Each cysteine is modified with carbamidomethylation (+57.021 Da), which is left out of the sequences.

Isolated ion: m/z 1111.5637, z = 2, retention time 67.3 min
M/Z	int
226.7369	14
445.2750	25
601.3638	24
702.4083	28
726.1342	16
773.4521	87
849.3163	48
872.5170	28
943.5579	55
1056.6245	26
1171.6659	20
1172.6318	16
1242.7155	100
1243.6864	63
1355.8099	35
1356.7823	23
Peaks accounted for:
y13 1242.7155
y8 773.4521
y10 943.5579
b8-H2O 849.3163
y14 1355.8099
y9 872.5170
y7 702.4083
y11 1056.6245
y4 445.2750
y6 601.3638
y12 1171.6659
Proposed peptide: SGETEDTFIADLAVATGVGQIK
Probability correct: 90%
Chemical formula: C96H156N24O36
Monoisotopic mass: 2221.1114 Da
Matched intensity: 78%
Bond coverage: 10 of 21
Source protein: Enolase (eno, A0A9R0UDF2)
Species: Amycolatopsis mediterranei
Observed mass: 2221.113 Da
Residues whose order the peaks leave open: S1-F8, G17-V18, G19-K22

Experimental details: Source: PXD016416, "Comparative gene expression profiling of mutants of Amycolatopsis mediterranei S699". The biological source of the sample is Amycolatopsis mediterranei S699. Conditions of this sample: material: cells. Digestion: trypsin. Mass spectrometer: Q Exactive.